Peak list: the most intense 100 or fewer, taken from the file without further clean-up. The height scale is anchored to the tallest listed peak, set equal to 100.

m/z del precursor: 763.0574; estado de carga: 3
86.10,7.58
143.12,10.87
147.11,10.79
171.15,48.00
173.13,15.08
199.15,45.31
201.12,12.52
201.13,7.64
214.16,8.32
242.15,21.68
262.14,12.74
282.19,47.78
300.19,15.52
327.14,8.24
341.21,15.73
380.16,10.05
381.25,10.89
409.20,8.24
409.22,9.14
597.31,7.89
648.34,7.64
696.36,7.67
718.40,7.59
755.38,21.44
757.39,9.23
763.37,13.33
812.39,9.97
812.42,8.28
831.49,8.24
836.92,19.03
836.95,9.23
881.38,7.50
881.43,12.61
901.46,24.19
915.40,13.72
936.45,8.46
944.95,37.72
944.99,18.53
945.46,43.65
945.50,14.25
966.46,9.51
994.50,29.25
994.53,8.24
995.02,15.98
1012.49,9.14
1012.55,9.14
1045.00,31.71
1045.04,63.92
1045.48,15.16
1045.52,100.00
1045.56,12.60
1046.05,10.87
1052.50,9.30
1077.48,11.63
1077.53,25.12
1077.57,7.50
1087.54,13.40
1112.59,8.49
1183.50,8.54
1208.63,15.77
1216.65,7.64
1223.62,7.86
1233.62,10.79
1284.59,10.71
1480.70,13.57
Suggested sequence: VVTVSEYYLRPVSQQEFDK
Est. probability: 0.99
Not ruled out: nothing close
Theoretical neutral mass: 2286.1532 Da | Mass error: -1.2 ppm | Bond coverage: 10 of 18 | Taxon: Homo sapiens | Neutral mass: 2286.150 Da | Order not fixed by the main ion series: Y8-L9, P11-F17
Matched peaks: 147.11 -> y1 | 262.14 -> y2 | 1077.53 -> y9 | 1233.62 -> y10 | 755.38 -> y12++ | 836.92 -> y13++ | 901.46 -> y14++ | 944.95 -> y15++ | 994.50 -> y16++ | 1045.00 -> y17++ | 199.15 -> b2 | 300.19 -> b3 | 936.45 -> y15-NH3++ | 282.19 -> b3-H2O | 381.25 -> b4-H2O | 597.31 -> b6-H2O | 171.15 -> a2 | 757.39 -> precursor-NH3+++ | 327.14 -> internal-YY

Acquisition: In terms of species, the sample is from Homo sapiens. The sample: material: induced pluripotent stem cells; strain: 32R1-P32. Proteolytic enzyme: trypsin. The experiment used TripleTOF 5600 as its mass spectrometer.